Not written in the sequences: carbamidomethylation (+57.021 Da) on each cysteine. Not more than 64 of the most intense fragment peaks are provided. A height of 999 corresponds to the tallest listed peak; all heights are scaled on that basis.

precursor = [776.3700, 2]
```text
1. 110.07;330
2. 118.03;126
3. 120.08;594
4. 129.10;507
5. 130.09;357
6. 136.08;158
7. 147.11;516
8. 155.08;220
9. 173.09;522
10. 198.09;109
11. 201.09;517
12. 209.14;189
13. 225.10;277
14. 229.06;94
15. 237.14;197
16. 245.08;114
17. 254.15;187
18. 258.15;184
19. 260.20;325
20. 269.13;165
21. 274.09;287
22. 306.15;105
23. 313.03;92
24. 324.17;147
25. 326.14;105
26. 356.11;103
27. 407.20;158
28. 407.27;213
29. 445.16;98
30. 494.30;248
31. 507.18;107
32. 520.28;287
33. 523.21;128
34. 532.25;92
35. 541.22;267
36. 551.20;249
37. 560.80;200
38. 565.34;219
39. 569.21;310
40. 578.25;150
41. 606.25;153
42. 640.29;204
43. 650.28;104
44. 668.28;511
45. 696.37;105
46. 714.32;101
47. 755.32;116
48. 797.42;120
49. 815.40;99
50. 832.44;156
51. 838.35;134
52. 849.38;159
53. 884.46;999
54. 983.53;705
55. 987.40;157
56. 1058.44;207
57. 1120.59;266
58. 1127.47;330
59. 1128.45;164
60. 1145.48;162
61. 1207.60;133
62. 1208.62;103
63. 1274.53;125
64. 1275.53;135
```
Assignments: 110.07 immonium H; 120.08 immonium F; 129.10 y1-H2O; 130.09 y1-NH3; 147.11 y1; 209.14 int(HV-CO); 225.10 int(SH); 237.14 int(HV); 260.20 y2; 274.09 b2; 324.17 int(SHV); 407.27 y3; 494.30 y4; 541.22 a5; 551.20 b5-H2O; 560.80 y10^2; 565.34 y5; 569.21 b5; 640.29 a6; 650.28 b6-H2O; 668.28 b6; 696.37 y6; 755.32 b7; 797.42 y7; 838.35 b8-H2O; 884.46 y8; 983.53 y9; 987.40 b9; 1058.44 b10; 1120.59 y10; 1127.47 b11-H2O; 1145.48 b11; 1274.53 b12-H2O; 1275.53 b12-H2O 13C
Top hit: [+42.0106]-ACASHVSTMASFLK (99%)
Modifications: acetylation on the N-terminus
Formula: C66H106N18O21S2
Calculated mass: 1550.7221 Da
Precursor mass error: +2.1 ppm
Explained intensity: 67%
Bond coverage: 11 of 13
Protein match: Drebrin-like protein (DBNL, Q9UJU6)
Residues: 96-109
Taxon: Homo sapiens

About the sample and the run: organism=Homo sapiens. Precursors were fragmented using HCD.